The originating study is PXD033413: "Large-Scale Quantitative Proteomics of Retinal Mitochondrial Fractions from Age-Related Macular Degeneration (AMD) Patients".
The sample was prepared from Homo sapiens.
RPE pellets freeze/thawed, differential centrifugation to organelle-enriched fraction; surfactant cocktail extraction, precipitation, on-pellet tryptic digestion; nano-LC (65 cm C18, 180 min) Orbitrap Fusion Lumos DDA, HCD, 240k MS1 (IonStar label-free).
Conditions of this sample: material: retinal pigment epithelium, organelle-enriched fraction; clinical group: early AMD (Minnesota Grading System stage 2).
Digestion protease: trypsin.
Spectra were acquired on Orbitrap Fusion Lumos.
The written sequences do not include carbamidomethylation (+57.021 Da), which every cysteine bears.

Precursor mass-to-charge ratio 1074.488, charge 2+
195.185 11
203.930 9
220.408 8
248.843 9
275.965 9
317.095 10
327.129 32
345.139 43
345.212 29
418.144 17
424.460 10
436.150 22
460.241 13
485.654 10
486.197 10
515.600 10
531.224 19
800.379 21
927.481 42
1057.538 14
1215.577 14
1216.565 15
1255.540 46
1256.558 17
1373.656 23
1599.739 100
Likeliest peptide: SSCTLPEGTNSSPQEIDPTK [0.90]
Mods: only the fixed ones; Matched intensity: 55%; Backbone bonds with an ion: 7 of 19; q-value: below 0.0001; Protein's organism: Homo sapiens
Peak assignments: 345.212: y3, 460.241: y4, 927.481: y8, 1215.577: y11, 1373.656: y13, 1599.739: y15, 800.379: y15^2, 436.150: b4, 317.095: b3-H2O, 418.144: b4-H2O, 531.224: b5-H2O